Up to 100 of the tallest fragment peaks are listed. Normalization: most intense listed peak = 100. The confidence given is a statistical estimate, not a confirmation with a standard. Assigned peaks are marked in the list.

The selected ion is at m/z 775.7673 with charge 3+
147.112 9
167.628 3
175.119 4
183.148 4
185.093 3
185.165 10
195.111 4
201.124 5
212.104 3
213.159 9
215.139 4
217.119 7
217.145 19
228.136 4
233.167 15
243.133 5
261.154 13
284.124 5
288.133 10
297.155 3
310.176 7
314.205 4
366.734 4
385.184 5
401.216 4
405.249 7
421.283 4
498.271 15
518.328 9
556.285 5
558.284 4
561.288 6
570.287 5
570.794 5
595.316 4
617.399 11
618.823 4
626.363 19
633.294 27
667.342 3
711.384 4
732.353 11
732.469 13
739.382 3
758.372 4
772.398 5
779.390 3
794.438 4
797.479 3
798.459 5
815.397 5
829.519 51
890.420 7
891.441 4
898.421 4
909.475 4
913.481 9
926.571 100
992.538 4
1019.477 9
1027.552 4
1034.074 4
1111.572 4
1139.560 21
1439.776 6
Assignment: no reliable match
Precursor neutral mass: 2324.280 Da

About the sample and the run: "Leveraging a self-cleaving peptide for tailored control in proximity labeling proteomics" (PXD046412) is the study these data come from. Organism: Homo sapiens. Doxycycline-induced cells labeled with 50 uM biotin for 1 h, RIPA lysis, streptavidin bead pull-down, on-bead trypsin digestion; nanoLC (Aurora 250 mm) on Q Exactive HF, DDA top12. Conditions of this sample: material: cells; extract: streptavidin pull-down of biotinylated proteins. The proteins were cleaved with trypsin. Data were collected on Q Exactive HF. Charge deconvolution was applied to those fragments whose charge was readable.